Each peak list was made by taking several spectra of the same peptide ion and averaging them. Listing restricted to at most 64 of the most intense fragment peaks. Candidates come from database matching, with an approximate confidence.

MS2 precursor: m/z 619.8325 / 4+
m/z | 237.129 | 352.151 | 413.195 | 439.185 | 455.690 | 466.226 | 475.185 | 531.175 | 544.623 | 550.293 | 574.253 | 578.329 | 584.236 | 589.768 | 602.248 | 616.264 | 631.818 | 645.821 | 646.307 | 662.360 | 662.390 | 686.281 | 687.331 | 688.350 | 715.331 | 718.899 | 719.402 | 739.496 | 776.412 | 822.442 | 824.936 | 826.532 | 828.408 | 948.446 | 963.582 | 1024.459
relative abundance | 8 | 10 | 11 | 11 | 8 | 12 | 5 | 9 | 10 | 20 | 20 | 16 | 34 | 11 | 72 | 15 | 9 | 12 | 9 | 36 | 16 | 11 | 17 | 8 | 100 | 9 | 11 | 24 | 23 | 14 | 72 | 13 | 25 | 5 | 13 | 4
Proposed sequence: VHDSYILPDISASDHSPLGLVLK (high)
PTMs: none
Chemical formula: C112H178N28O35
Share of listed intensity explained: 75%
Cleavages seen: 12 of 22
Ions assigned:
237.129,b2
352.151,b3
413.195,int. PDIS
439.185,b4
550.293,y16^3
574.253,a5
584.236,b5-18
602.248,b5
662.360,y13^2
687.331,a6
715.331,b6
718.899,y14^2
719.402,y14^2+i
739.496,y7
776.412,y15^2
824.936,y16^2
826.532,y8
828.408,b7
963.582,y9

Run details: The sample originates from Zea mays. Fragmented by CID.